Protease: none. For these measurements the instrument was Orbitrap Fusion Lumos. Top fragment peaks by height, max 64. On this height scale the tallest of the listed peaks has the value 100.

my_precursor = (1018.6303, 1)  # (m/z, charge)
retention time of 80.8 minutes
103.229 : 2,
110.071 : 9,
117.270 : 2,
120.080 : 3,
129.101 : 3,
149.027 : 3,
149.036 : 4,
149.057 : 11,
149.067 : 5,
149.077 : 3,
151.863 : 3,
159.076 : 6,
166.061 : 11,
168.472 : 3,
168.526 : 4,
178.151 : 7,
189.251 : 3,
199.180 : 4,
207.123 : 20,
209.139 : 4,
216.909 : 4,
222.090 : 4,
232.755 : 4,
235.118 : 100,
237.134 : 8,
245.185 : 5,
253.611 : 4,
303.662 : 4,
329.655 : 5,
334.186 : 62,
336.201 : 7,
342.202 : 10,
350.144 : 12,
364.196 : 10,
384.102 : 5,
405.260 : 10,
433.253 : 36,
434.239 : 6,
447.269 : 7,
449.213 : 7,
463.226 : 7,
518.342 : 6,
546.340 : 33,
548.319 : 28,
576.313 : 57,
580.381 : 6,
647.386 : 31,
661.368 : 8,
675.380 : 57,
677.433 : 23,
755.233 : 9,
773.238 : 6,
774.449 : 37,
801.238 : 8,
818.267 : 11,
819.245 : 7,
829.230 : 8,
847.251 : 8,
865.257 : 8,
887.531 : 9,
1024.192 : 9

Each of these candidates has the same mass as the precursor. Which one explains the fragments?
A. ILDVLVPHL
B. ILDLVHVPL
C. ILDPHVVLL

C.

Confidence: very high
Labelled peaks: 110.071: imm. H, 199.180: a2, 245.185: y2, 334.186: int. PHV, 336.201: int. HVV, 342.202: b3, 350.144: int. DPH, 433.253: int. PHVV, 449.213: int. DPHV, 463.226: int. LDPH, 546.340: int. PHVVL, 548.319: a5, 576.313: b5, 580.381: y5, 647.386: a6, 675.380: b6, 677.433: y6, 774.449: b7, 887.531: b8